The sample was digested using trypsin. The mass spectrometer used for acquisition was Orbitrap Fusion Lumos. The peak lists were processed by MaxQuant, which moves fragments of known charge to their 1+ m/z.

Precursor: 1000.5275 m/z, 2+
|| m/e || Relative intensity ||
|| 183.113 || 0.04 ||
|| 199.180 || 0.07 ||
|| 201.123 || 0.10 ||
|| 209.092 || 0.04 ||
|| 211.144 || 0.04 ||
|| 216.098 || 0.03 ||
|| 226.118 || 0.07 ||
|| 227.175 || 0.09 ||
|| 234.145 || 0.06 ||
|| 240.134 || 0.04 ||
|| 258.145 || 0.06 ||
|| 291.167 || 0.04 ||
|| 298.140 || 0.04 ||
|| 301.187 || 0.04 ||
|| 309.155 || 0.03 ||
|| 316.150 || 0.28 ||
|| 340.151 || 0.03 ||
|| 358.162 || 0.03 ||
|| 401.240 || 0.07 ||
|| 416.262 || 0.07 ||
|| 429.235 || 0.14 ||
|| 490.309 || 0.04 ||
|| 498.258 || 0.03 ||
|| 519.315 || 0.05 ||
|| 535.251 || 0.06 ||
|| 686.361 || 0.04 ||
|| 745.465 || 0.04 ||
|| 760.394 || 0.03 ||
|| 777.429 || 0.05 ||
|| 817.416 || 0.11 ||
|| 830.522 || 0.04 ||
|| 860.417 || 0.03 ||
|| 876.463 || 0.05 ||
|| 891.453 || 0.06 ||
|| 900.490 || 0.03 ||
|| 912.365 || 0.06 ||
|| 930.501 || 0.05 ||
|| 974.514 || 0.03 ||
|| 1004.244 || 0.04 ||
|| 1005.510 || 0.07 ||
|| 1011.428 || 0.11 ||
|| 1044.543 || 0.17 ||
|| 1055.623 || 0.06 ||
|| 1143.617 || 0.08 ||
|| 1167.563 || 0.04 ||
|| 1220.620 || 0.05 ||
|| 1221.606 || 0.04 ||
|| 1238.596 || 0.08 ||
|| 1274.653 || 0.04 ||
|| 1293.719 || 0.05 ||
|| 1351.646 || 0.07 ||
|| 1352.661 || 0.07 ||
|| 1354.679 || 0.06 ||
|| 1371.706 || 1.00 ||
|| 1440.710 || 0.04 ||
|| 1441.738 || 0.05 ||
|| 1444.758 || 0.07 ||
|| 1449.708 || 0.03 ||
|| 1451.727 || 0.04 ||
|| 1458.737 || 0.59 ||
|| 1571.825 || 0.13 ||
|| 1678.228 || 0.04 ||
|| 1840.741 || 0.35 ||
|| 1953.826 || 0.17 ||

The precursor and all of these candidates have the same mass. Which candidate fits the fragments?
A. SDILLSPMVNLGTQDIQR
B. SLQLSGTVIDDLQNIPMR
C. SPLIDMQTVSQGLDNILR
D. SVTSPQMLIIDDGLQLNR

Answer: A (SDILLSPMVNLGTQDIQR).

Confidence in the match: almost certain, 98%
Ion assignments:
int. LS-H2O: 183.113
int. IL-CO: 199.180
int. LS: 201.123
int. IL: 227.175
b3-H2O: 298.140
b3: 316.150
a4: 401.240
y3: 416.262
b4: 429.235
y12++: 686.361
y6: 760.394
y7: 817.416
y8: 930.501
y9: 1044.543
y10: 1143.617
y11: 1274.653
y12-NH3: 1354.679
y12: 1371.706
y13: 1458.737
y14: 1571.825